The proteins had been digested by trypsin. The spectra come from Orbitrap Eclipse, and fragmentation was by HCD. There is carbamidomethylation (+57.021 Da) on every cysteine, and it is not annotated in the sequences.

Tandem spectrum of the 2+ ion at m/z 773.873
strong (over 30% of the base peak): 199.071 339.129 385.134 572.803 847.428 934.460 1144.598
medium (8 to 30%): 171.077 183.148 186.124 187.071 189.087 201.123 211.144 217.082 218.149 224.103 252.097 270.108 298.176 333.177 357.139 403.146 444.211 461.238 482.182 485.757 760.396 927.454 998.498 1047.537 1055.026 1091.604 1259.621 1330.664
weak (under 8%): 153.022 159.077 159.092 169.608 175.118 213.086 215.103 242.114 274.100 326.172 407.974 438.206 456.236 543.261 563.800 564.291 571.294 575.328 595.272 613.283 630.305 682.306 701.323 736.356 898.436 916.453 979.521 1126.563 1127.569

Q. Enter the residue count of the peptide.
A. 14 amino acid residues.

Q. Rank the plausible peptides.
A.
* ESADPLSSWLQDAK	0.99

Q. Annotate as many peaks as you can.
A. y10 at 1144.598 | y8 at 934.460 | y10++ at 572.803 | y7 at 847.428 | b2-H2O at 199.071 | b4-H2O at 385.134 | int(PL-CO) at 183.148 | y4 at 461.238 | y9 at 1047.537 | b3-H2O at 270.108 | b5-H2O at 482.182 | y11 at 1259.621 | y3 at 333.177 | y6 at 760.396 | y2 at 218.149 | b4 at 403.146 | int(PL) at 211.144 | b2 at 217.082 | a2 at 189.087 | int(AD) at 187.071 | int(PLS) at 298.176 | y12 at 1330.664 | y4-NH3 at 444.211 | y2-NH3 at 201.123 | int(SA) at 159.077 | b6 at 613.283 | b6-H2O at 595.272 | y10-NH3 at 1127.569 | y10-H2O++ at 563.800 | b7-H2O at 682.306 | int(DPL) at 326.172 | y8-H2O at 916.453 | imm W at 159.092 | y10-NH3++ at 564.291 | int(DP) at 213.086

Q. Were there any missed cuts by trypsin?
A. Missed cleavages: none.

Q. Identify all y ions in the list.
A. y2, y3, y4, y6, y7, y8, y9, y10, y11 and y12.

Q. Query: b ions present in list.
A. b2, b4 and b6.